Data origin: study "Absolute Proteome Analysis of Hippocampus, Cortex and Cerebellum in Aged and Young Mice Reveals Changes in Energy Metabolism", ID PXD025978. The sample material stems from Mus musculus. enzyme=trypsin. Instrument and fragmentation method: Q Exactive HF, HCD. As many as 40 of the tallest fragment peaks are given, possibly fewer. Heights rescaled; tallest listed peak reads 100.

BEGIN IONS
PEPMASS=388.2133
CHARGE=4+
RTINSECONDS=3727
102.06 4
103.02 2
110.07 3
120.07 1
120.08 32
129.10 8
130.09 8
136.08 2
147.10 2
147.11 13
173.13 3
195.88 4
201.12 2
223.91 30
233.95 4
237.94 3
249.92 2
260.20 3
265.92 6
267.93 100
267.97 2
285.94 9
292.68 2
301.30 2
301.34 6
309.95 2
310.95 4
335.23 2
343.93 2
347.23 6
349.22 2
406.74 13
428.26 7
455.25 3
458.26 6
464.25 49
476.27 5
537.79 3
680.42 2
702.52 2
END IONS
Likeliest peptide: RTRLGLDDFESLK
Confidence in the match: 99%
PTMs: none | Error: -1.2 ppm | Backbone bonds with an ion: 8 of 12 | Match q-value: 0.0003 | Organism: Mus musculus | Order not shown by the fragments: R1-G5
Peak assignments:
mz,ion
147.11,y1+
260.20,y2+
347.23,y3+
476.27,y4+
292.68,b5++
349.22,b6++
406.74,b7++
464.25,b8++
537.79,b9++
129.10,y1-H2O+
130.09,y1-NH3+
458.26,y4-H2O+
680.42,b6-NH3+
455.25,b8-H2O++
173.13,int(SL-CO)
201.12,int(SL)
428.26,int(TRLG)
102.06,imm(E)
120.08,imm(F)